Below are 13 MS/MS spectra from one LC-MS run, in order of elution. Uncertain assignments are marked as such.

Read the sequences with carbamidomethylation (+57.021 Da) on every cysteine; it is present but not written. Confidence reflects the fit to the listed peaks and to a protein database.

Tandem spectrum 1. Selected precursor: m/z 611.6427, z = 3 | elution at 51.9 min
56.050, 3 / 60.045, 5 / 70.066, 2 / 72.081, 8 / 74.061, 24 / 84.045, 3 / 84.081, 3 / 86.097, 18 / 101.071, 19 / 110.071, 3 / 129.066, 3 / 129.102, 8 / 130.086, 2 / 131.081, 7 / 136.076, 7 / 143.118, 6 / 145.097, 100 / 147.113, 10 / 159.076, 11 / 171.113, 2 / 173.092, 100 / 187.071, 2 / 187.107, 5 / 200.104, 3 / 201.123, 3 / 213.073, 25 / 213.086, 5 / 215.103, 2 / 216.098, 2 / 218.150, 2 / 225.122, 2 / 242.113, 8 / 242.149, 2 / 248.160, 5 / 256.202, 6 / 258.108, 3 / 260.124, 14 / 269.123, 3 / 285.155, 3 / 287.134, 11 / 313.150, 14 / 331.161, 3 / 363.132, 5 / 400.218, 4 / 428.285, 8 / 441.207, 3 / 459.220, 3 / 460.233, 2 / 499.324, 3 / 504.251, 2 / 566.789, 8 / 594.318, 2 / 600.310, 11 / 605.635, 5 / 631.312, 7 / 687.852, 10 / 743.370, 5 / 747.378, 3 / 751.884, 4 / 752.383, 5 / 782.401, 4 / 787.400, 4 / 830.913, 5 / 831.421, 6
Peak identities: 145.097 [a2], 173.092 [b2], 74.061 [y1^2], 101.071 [imm(Q)], 86.097 [imm(L/I)], 260.124 [b3], 313.150 [b4-18], 287.134 [internal-SAQ], 159.076 [internal-AS], 687.852 [y13^2], 147.113 [y1], 72.081 [imm(V)], 129.102 [y1-18], 242.113 [b3-18], 566.789 [y11^2], 131.081 [internal-AS-28], 631.312 [y12^2], 136.076 [imm(Y)], 143.118 [internal-GL-28], 831.421 [y16^2+i], 248.160 [y2], 743.370 [y14-17^2], 752.383 [y14^2+i], 60.045 [imm(S)], 830.913 [y16^2], 605.635 [prec-18^3], 400.218 [internal-SAQL], 751.884 [y14^2], 787.400 [y15^2], 782.401 [y7], 84.081 [imm(K-17)], 84.045 [imm(E-18)], 459.220 [b5], 331.161 [b4], 269.123 [internal-SAQ-18], 110.071 [imm(H)], 200.104 [internal-AQ], 441.207 [b5-18], 285.155 [internal-GLN], 460.233 [y8^2], 130.086 [y1-17], 242.149 [internal-QL], 187.071 [internal-EG], 171.113 [internal-GL]
Putative peptide: TASAQLEGGVHGLNSYTK - secure, 99%
Precursor mass error: -0.1 ppm | Neutral mass: 1831.906 Da

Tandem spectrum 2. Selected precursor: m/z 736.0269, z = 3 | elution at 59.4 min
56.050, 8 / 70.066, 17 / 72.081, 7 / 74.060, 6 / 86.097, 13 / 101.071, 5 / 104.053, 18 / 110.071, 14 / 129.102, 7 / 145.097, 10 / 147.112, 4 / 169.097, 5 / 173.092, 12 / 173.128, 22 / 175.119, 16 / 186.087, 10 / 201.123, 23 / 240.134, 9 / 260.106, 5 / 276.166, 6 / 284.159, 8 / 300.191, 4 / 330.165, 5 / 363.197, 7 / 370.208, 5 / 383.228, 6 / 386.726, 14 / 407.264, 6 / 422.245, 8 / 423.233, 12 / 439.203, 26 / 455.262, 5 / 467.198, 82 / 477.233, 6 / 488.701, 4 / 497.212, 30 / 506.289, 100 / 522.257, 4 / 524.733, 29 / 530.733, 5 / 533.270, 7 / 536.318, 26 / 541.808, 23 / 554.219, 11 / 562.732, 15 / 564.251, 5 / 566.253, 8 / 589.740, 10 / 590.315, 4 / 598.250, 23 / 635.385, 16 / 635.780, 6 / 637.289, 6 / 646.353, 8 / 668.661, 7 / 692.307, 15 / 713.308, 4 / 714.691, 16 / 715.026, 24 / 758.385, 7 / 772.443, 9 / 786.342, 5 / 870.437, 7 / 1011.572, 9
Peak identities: 506.289 [y9^2], 467.198 [b5], 497.212 [b11^2], 439.203 [a5], 536.318 [y4], 715.026 [prec-64^3+i], 541.808 [y10^2], 598.250 [b13^2], 104.053 [imm(M)], 70.066 [imm(P)], 714.691 [prec-64^3], 635.385 [y5], 175.119 [y1], 692.307 [b8], 562.732 [b12^2], 110.071 [imm(H)], 386.726 [y6^2], 86.097 [imm(L/I)], 423.233 [y3], 554.219 [b12-17^2], 589.740 [b13-17^2], 186.087 [b2], 772.443 [y6], 240.134 [internal-APA], 1011.572 [y9], 422.245 [y7^2], 870.437 [y17^2], 72.081 [imm(V)], 74.060 [imm(T)], 276.166 [y2], 260.106 [internal-GMA], 786.342 [b17^2], 564.251 [b6], 169.097 [internal-AP], 488.701 [b11-17^2]
Putative peptide: ANSGHPGAPM[Oxidation]GMAPAAHVLFTR - favoured, 70%; or ANSGHPGAPMGM[Oxidation]APAAHVLFTR - outside chance, 30%
Neutral mass: 2205.059 Da

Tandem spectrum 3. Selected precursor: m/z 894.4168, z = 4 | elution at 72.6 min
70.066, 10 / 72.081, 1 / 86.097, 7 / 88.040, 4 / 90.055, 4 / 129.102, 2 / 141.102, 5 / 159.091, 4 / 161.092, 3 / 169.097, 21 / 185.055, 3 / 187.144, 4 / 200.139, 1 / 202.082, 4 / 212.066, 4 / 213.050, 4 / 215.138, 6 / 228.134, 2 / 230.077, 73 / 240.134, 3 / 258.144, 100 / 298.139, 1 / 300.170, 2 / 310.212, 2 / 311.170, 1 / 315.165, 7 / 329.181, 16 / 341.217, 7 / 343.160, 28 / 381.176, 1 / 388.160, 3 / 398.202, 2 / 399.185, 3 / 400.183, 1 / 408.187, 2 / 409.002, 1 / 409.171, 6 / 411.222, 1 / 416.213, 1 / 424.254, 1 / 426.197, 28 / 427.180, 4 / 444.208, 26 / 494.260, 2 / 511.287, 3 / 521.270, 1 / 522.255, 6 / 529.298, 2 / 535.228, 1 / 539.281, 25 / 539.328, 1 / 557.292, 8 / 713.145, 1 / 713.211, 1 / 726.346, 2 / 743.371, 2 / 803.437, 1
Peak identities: 258.144 [y3], 230.077 [b2], 426.197 [b4-18], 343.160 [b3], 444.208 [b4], 539.281 [b5-18], 169.097 [internal-AP], 329.181 [y4], 70.066 [imm(P)], 557.292 [b5], 86.097 [imm(L/I)], 315.165 [a3], 215.138 [internal-LT], 141.102 [internal-AP-28], 212.066 [b2-18], 88.040 [a1], 213.050 [b2-17], 202.082 [a2], 159.091 [imm(W)], 427.180 [b4-17], 187.144 [internal-LT-28], 90.055 [y1], 161.092 [y2], 240.134 [y3-18], 743.371 [b6], 529.298 [a5], 726.346 [b6-17], 300.170 [internal-LW], 228.134 [internal-NL], 311.170 [y4-18], 416.213 [a4], 72.081 [imm(V)], 200.139 [internal-NL-28]
Putative peptide: DNLTLWTSDM[Oxidation]NEPEKEEKPEETKQEEVAPAA - probable, 90%
Precursor mass error: +2.1 ppm | Neutral mass: 3573.638 Da

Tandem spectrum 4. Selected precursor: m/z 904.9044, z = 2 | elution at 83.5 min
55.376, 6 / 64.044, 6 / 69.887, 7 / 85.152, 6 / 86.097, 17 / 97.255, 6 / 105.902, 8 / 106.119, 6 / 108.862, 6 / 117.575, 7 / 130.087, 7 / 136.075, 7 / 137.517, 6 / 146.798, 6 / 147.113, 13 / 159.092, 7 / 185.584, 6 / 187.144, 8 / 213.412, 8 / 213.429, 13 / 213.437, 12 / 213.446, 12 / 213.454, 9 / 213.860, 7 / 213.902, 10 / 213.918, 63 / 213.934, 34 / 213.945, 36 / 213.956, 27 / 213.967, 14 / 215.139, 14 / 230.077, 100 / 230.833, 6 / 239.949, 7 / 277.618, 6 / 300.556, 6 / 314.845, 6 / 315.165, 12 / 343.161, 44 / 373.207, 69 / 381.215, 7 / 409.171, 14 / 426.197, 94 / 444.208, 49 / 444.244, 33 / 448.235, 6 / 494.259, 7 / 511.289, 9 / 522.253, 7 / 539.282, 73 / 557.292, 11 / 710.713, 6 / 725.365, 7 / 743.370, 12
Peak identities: 230.077 [b2], 426.197 [b4-18], 539.282 [b5-18], 373.207 [y3], 444.208 [b4], 343.161 [b3], 86.097 [imm(L/I)], 215.139 [internal-LT], 147.113 [y1], 315.165 [a3], 743.370 [b6], 557.292 [b5], 187.144 [internal-LT-28], 130.087 [y1-17], 725.365 [b6-18], 159.092 [imm(W)]
Putative peptide: DNLTLWTSDM[Oxidation]NEPEK - secure, 99%
Precursor mass error: +0.4 ppm | Neutral mass: 1807.794 Da

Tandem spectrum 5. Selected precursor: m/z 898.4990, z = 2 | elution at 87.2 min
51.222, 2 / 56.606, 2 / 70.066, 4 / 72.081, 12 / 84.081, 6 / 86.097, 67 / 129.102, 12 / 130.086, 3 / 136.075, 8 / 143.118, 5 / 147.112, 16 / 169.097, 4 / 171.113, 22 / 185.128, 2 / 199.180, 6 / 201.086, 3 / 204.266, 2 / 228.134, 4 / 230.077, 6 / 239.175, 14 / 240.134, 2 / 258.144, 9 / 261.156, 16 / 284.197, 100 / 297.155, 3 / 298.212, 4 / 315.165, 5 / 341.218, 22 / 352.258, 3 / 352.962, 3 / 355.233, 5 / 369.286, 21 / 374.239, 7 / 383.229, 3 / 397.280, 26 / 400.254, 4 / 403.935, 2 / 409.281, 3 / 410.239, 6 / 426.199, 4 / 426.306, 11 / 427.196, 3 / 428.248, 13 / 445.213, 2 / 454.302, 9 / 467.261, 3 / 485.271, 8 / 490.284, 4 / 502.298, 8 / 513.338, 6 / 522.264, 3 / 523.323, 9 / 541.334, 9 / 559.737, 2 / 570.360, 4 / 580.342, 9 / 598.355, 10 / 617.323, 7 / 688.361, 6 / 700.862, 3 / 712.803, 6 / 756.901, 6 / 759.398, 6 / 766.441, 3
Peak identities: 284.197 [b3], 86.097 [imm(L/I)], 397.280 [b4], 171.113 [b2], 369.286 [a4], 261.156 [y2], 147.112 [y1], 129.102 [y1-18], 72.081 [imm(V)], 426.306 [a5], 598.355 [b7], 580.342 [b7-18], 523.323 [b6-18], 258.144 [internal-IGS], 454.302 [b5], 541.334 [b6], 502.298 [y4], 485.271 [y4-17], 617.323 [y5], 374.239 [y3], 759.398 [y7], 513.338 [a6], 688.361 [y6], 756.901 [y16^2], 84.081 [imm(K-17)], 355.233 [internal-AIIG], 315.165 [internal-IGSG], 143.118 [a2], 298.212 [internal-AII], 70.066 [imm(P)], 570.360 [a7], 169.097 [internal-PA], 228.134 [internal-LN], 766.441 [b9], 130.086 [y1-17], 185.128 [internal-AI], 240.134 [internal-IGS-18]
Putative peptide: VAIIGSGPAGLTAADQLNK - secure, 99%
Precursor mass error: -0.3 ppm | Neutral mass: 1794.983 Da

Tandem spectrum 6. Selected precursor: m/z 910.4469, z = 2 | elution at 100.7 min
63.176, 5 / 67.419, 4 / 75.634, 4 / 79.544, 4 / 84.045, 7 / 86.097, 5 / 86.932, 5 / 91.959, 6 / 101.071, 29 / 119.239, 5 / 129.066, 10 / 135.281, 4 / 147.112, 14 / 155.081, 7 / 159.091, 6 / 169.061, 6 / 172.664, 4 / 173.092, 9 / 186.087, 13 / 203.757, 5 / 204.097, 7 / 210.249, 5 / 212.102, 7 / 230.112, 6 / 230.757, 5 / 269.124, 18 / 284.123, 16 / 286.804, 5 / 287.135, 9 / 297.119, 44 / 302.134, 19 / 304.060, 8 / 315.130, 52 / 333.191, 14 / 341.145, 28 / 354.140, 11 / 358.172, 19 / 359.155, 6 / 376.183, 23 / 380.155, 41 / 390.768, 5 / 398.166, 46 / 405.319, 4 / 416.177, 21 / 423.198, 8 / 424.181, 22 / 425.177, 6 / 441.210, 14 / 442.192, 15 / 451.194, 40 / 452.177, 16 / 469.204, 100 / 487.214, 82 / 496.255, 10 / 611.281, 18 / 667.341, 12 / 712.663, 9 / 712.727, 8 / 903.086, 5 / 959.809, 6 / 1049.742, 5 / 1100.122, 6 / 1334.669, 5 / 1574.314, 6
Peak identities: 469.204 [b5-18], 487.214 [b5], 315.130 [b3], 398.166 [b4-18], 297.119 [b3-18], 101.071 [imm(Q)], 416.177 [b4], 358.172 [internal-GQTA], 611.281 [y4], 147.112 [y1], 333.191 [y2], 186.087 [internal-GQ], 667.341 [y12^2], 496.255 [y3], 173.092 [internal-TA], 287.135 [a3], 84.045 [imm(E-18)], 212.102 [internal-PGG], 155.081 [internal-PG], 169.061 [b2-18], 230.112 [internal-QT], 159.091 [imm(W)], 86.097 [imm(L/I)]
Putative peptide: EGQTAPGGVELAVDYWK - probable, 90%
Precursor mass error: +0.2 ppm | Neutral mass: 1818.879 Da

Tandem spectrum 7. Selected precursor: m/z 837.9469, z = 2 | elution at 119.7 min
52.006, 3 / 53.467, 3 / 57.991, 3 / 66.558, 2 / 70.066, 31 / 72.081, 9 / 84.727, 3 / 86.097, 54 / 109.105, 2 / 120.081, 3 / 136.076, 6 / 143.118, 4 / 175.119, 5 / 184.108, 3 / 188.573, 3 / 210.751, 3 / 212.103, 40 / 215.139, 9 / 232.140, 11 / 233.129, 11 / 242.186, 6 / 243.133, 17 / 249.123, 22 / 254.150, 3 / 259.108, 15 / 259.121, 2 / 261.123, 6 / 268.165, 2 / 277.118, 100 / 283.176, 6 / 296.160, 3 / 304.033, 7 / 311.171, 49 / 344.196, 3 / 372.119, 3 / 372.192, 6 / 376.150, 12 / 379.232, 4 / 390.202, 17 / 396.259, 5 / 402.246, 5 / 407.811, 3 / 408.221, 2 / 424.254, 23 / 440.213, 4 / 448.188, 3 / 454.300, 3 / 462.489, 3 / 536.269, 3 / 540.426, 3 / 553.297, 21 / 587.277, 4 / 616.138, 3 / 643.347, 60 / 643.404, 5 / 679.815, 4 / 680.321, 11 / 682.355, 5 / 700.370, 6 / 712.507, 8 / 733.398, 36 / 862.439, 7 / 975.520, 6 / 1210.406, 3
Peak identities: 277.118 [b2], 643.347 [y12^2], 86.097 [imm(L/I)], 311.171 [internal-PNV], 212.103 [internal-PN], 733.398 [y7], 70.066 [imm(P)], 424.254 [internal-IPNV], 249.123 [a2], 553.297 [internal-PNVIE], 243.133 [internal-IE], 390.202 [b3], 259.108 [b2-18], 232.140 [y2], 72.081 [imm(V)], 215.139 [internal-IE-28], 862.439 [y8], 372.192 [b3-18], 975.520 [y9], 700.370 [b6], 175.119 [y1], 402.246 [y4], 682.355 [b6-18], 120.081 [imm(F)], 184.108 [internal-PN-28]
Putative peptide: EFIPNVIEPSFGIGR - secure, 99%
Precursor mass error: +0.9 ppm | Neutral mass: 1673.879 Da

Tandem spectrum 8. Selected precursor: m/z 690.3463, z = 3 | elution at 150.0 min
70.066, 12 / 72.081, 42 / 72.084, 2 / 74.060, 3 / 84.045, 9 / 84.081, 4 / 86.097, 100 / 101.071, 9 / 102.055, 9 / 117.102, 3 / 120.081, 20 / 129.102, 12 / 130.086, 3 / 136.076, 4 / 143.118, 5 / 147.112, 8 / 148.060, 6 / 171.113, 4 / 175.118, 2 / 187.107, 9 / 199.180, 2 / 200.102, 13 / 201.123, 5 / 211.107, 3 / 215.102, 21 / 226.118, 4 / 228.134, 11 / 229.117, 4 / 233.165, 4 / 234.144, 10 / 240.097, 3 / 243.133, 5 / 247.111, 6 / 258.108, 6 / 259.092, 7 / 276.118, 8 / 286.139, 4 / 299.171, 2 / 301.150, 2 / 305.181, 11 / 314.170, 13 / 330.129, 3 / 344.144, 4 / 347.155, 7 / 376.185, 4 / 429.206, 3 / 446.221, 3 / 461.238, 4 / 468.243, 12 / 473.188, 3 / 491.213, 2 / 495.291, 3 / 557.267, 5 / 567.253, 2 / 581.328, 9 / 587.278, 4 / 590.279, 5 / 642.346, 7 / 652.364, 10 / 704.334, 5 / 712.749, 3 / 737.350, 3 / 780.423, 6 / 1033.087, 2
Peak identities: 86.097 [imm(L/I)], 120.081 [imm(F)], 200.102 [internal-QA], 129.102 [y1-18], 468.243 [y4], 305.181 [y3], 652.364 [y6], 234.144 [y2], 101.071 [imm(Q)], 84.045 [imm(E-18)], 581.328 [y5], 102.055 [imm(E)], 147.112 [y1], 780.423 [y7], 258.108 [internal-EQ], 243.133 [internal-LE], 704.334 [b6], 201.123 [internal-ID-28], 557.267 [b5], 136.076 [imm(Y)], 344.144 [internal-IDD], 229.117 [internal-ID], 376.185 [internal-FID], 84.081 [imm(K-17)], 130.086 [y1-17], 240.097 [internal-EQ-18], 473.188 [internal-DDLE], 74.060 [y1^2], 429.206 [b4], 491.213 [internal-FIDD], 301.150 [b3]
Putative peptide: GDKQQFIDDLEQALYASK - secure, 99%
Precursor mass error: +2.8 ppm | Neutral mass: 2068.017 Da

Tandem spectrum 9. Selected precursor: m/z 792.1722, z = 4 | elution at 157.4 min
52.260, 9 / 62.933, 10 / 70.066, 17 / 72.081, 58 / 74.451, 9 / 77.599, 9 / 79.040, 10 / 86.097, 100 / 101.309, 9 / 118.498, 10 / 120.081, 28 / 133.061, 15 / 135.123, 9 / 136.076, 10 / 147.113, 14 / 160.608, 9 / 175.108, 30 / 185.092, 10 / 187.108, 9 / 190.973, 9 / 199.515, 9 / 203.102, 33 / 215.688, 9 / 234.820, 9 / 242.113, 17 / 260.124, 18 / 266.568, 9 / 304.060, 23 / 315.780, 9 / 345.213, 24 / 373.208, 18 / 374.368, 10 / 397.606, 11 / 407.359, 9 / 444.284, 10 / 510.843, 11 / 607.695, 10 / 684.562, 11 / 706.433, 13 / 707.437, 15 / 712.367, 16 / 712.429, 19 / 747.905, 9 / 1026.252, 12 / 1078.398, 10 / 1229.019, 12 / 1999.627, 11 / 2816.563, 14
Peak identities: 86.097 [imm(L/I)], 72.081 [imm(V)], 203.102 [b2], 175.108 [a2], 120.081 [imm(F)], 345.213 [y6-17^2], 373.208 [b4], 260.124 [b3], 70.066 [imm(P)], 242.113 [b3-18], 706.433 [y6], 136.076 [imm(Y)], 185.092 [b2-18]
Putative peptide: TTGIVLDSGDGVTHTVPIYEGFSLPHAILR - uncertain, 60%
Neutral mass: 3164.660 Da

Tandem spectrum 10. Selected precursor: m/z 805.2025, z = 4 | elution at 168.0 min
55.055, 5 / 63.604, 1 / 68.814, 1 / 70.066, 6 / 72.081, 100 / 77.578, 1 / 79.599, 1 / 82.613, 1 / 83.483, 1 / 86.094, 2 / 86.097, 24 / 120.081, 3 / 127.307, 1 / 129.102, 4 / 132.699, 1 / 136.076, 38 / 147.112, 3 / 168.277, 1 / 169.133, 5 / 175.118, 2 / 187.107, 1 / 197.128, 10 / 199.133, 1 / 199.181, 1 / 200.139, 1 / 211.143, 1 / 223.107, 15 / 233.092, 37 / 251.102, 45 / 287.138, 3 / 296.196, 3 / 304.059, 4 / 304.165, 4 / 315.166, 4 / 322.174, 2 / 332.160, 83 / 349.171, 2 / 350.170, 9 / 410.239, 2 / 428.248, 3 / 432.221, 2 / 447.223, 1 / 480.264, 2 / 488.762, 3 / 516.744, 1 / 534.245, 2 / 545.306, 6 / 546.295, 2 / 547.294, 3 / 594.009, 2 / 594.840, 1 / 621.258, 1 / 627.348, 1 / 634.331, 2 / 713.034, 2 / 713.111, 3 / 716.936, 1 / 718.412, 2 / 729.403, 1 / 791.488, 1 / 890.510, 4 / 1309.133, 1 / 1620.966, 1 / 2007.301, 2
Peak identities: 72.081 [imm(V)], 332.160 [b3-18], 251.102 [b2], 136.076 [imm(Y)], 233.092 [b2-18], 86.097 [imm(L/I)], 223.107 [a2], 197.128 [internal-VP], 350.170 [b3], 70.066 [imm(P)], 169.133 [internal-VP-28], 129.102 [y1-18], 890.510 [y17^2], 147.112 [y1], 296.196 [internal-VPV], 547.294 [internal-PVVGGH], 546.295 [b5], 349.171 [y3], 594.009 [y17^3], 322.174 [a3], 410.239 [internal-PVVGG], 211.143 [internal-LP], 187.107 [internal-SV], 627.348 [b6-18], 447.223 [b4], 200.139 [internal-AK]
Putative peptide: YSVPVVGGHSGATILPLLSQAKPAIAEVLSDK - uncertain, 60%
Neutral mass: 3216.781 Da

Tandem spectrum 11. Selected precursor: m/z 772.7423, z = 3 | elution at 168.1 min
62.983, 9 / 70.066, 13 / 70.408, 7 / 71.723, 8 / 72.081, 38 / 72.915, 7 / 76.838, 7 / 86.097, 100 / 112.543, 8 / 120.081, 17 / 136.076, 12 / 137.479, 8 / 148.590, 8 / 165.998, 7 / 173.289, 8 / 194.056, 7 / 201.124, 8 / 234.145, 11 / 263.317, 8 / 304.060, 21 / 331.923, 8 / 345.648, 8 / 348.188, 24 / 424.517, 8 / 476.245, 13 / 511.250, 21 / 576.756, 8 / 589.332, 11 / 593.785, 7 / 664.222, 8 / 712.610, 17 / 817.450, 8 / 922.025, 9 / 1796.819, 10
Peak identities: 86.097 [imm(L/I)], 72.081 [imm(V)], 348.188 [y3], 511.250 [internal-PQAVD], 120.081 [imm(F)], 70.066 [imm(P)], 476.245 [y4], 234.145 [y2], 589.332 [y5], 201.124 [internal-LS], 817.450 [y7], 593.785 [b11^2]
Putative peptide: AFDKDVPQAVDILSDILQNSK - probable, 90%
Precursor mass error: +1.8 ppm | Neutral mass: 2315.205 Da

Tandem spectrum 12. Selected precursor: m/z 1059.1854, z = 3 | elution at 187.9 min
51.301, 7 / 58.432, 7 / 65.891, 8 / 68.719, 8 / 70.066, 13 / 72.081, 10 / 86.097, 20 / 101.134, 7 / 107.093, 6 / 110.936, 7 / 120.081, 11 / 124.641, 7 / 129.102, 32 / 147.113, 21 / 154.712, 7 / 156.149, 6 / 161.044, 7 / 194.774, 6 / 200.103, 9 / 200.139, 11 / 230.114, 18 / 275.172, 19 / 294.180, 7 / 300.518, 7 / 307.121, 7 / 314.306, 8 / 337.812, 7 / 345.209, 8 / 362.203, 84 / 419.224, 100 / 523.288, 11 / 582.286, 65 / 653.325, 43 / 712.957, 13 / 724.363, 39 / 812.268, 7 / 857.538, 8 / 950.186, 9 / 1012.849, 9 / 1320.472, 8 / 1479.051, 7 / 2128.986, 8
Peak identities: 419.224 [y4], 362.203 [y3], 582.286 [y5], 653.325 [y6], 724.363 [y7], 129.102 [y1-18], 147.113 [y1], 86.097 [imm(L/I)], 275.172 [y2], 200.139 [b2], 120.081 [imm(F)], 72.081 [imm(V)], 200.103 [internal-AQ]
Putative peptide: AKDGAGSATLSMAQAGAEFAEFVLQAAYGSQK - probable, 90%
Precursor mass error: +1.6 ppm | Neutral mass: 3174.534 Da

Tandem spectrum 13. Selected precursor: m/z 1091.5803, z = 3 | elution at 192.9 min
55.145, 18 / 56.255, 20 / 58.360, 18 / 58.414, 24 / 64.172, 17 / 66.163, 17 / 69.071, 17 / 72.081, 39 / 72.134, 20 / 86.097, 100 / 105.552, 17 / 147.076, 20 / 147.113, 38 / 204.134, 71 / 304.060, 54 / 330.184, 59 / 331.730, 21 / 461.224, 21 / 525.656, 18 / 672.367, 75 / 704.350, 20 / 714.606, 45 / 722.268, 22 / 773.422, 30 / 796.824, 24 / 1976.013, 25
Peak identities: 86.097 [imm(L/I)], 672.367 [y7], 204.134 [y2], 330.184 [b3], 72.081 [imm(V)], 147.113 [y1], 773.422 [y8], 461.224 [b4]
Putative peptide: VMVMPNLYGDILSDLSAGLIGGLGLTPSGNIGK - uncertain, 60%
Neutral mass: 3271.719 Da

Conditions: Source organism: Cryptococcus neoformans VNI. The protease here was trypsin. Measurements were performed with Q Exactive HF as the instrument.